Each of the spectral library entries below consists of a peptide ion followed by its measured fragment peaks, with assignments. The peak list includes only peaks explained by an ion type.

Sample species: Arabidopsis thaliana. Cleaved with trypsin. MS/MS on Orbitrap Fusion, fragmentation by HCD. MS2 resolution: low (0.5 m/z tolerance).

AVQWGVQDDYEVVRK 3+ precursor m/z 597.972
[299.17,51] (b3)
[303.20,18] (y2)
[397.45,29] (y6²⁺)
[402.27,25] (y3)
[501.35,41] (y4)
[502.37,17] (y4 13C)
[541.39,23] (y13³⁺)
[576.28,58] (y9²⁺)
[625.76,19] (y10²⁺)
[630.36,44] (y5)
[631.32,23] (y5 13C)
[654.35,100] (y11²⁺)
[747.36,84] (y12²⁺)
[793.50,62] (y6)
[794.52,38] (y6 13C)
[811.48,50] (y13²⁺)
[908.49,37] (y7)
[909.58,24] (y7 13C)
[1023.53,76] (y8)
[1024.41,34] (y8 13C)
[1134.49,20] (y9-NH3 or a10)
[1151.53,51] (y9)
[1152.60,40] (y9 13C)
[1307.66,28] (y11)
[1308.62,20] (y11 13C)
Reliability: very high, 99%

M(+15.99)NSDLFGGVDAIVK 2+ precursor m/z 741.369
[245.05,15] (b2-NH3)
[246.08,21] (y2)
[262.17,55] (b2)
[332.06,7] (b3-NH3)
[349.14,13] (b3)
[359.22,13] (y3)
[430.31,32] (y4)
[431.30,8] (y4 13C)
[447.22,28] (b4-NH3)
[464.20,43] (b4)
[465.20,9] (b4 13C)
[545.34,17] (y5)
[560.24,13] (b5-NH3)
[577.23,14] (b5)
[701.39,22] (y7)
[702.58,8] (y7 13C)
[724.30,8] (b6)
[758.45,99] (y8)
[759.41,42] (y8 13C)
[905.54,100] (y9)
[906.51,37] (y9 13C)
[1018.60,31] (y10)
[1019.61,19] (y10 13C)
[1133.65,32] (y11)
[1134.69,16] (y11 13C)
[1202.61,7] (y12-H2O)
[1220.64,29] (y12)
[1221.60,22] (y12 13C)
Reliability: very high, 99%

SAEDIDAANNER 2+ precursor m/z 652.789
[288.08,10] (b3)
[304.11,4] (y2)
[385.18,9] (b4-H2O)
[403.24,33] (b4)
[404.22,6] (b4 13C)
[418.20,7] (y3)
[488.31,9] (a5)
[515.32,8] (y4-NH3)
[532.21,15] (y4)
[533.22,5] (y4 13C)
[603.35,33] (y5)
[604.54,13] (y5 13C)
[643.90,12] (prec-H2O²⁺)
[674.36,51] (y6)
[675.27,18] (y6 13C)
[772.42,6] (y7-NH3)
[789.40,100] (y7)
[790.45,45] (y7 13C)
[902.50,29] (y8)
[1017.45,36] (y9)
[1018.43,18] (y9 13C)
[1129.49,5] (y10-NH3)
[1146.51,15] (y10)
[1147.62,13] (y10 13C)
Reliability: very high, 99%

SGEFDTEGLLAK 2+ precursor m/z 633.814
[218.09,33] (y2)
[246.03,12] (a3)
[256.14,9] (b3-H2O)
[274.09,86] (b3)
[331.29,33] (y3)
[403.11,9] (b4-H2O)
[501.41,35] (y5)
[502.33,16] (y5 13C)
[536.27,8] (b5)
[620.26,8] (b6-NH3)
[624.81,12] (prec-H2O²⁺)
[630.38,29] (y6)
[631.50,14] (y6 13C)
[713.39,9] (y7-H2O)
[731.41,81] (y7)
[732.41,27] (y7 13C)
[846.41,100] (y8)
[847.40,62] (y8 13C)
[993.49,92] (y9)
[994.51,54] (y9 13C)
Reliability: very high, 99%

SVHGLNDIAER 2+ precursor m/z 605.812
[306.17,8] (b3-H2O)
[324.18,13] (b3)
[357.20,3] (y3-H2O)
[375.16,3] (y3)
[381.17,5] (b4)
[488.31,12] (y4)
[489.28,2] (y4 13C)
[513.00,100] (y9²⁺)
[603.38,3] (y5)
[717.42,9] (y6)
[718.42,3] (y6 13C)
[830.58,10] (y7)
[831.44,4] (y7 13C)
[887.46,53] (y8)
[888.42,24] (y8 13C)
[1024.57,9] (y9)
[1025.62,7] (y9 13C)
Reliability: very high, 99%